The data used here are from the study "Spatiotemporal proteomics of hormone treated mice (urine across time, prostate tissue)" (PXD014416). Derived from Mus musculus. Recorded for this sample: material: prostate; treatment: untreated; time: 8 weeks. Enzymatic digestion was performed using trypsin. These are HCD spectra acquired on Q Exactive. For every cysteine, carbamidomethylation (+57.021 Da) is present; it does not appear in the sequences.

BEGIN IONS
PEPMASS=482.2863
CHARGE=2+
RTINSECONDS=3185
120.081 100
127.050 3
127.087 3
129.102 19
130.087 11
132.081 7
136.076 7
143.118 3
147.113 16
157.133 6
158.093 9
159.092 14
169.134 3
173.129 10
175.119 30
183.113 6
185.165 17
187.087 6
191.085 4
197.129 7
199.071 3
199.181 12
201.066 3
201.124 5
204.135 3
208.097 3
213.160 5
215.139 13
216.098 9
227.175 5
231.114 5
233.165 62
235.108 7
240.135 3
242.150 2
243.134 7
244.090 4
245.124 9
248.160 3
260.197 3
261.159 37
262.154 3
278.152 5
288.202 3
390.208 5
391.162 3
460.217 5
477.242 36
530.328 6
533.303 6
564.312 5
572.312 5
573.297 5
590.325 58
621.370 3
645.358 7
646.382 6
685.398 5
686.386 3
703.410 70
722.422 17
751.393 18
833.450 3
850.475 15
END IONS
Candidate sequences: {"LFILSQSR": "99%"}
PTMs: none; Backbone bonds with an ion: 7 of 7; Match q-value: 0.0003; From protein: Pleckstrin homology domain-containing family S member 1 (Plekhs1, Q8BW88); Residues: 46-53; Organism: Mus musculus; Order not shown by the fragments: none
Annotation: 120.081 -> immonium F, 158.093 -> y1-NH3, 173.129 -> internal-LS-CO, 175.119 -> y1, 183.113 -> internal-LS-H2O, 199.181 -> internal-IL-CO, 201.124 -> internal-LS, 216.098 -> internal-SQ, 227.175 -> internal-IL, 233.165 -> a2, 245.124 -> y2-NH3, 261.159 -> b2, 262.154 -> y2, 390.208 -> y3, 460.217 -> y4-NH3, 477.242 -> y4, 572.312 -> y5-H2O, 573.297 -> y5-NH3, 590.325 -> y5, 685.398 -> b6-NH3, 686.386 -> y6-NH3, 703.410 -> y6, 833.450 -> y7-NH3, 850.475 -> y7